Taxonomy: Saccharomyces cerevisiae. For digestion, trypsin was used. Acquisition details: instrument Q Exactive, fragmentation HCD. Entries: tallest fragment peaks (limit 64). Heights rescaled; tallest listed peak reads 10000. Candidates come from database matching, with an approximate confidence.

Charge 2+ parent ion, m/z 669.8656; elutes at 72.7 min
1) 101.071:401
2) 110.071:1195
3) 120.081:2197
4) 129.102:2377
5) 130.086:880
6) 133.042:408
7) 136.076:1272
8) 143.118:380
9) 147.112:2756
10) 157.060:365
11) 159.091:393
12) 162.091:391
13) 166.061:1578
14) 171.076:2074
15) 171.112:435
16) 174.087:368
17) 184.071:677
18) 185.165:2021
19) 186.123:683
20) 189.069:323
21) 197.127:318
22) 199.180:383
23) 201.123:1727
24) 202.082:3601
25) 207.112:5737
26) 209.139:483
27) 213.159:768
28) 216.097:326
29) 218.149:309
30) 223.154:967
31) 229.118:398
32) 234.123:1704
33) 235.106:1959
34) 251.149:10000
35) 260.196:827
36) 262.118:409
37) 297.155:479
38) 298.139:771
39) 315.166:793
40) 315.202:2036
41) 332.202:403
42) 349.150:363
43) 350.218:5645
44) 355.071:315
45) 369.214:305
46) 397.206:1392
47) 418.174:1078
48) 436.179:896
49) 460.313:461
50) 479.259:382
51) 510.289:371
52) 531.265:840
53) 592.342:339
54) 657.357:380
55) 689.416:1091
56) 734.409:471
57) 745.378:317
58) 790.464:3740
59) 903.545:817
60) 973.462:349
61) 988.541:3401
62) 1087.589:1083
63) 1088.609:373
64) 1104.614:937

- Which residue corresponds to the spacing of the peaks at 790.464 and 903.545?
  The interval measures 113.081 and matches leucine or isoleucine (L/I), residue mass 113.084.

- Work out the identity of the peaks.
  {"101.071": "imm. Q", "120.081": "imm. F", "129.102": "y(1)-H2O", "130.086": "y(1)-NH3", "147.112": "y(1)", "207.112": "a(2)", "235.106": "b(2)", "260.196": "y(2)", "297.155": "internal NSI-H2O", "315.166": "internal NSI", "349.150": "b(3)", "418.174": "b(4)-H2O", "436.179": "b(4)", "460.313": "y(4)", "689.416": "y(6)", "790.464": "y(7)", "903.545": "y(8)", "1087.589": "y(10)-NH3", "1104.614": "y(10)"}

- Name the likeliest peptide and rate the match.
  SFNSITTQSLLK
Conf.: very strong

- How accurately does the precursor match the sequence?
  The deviation from the calculated m/z of 669.8668 is -1.8 ppm.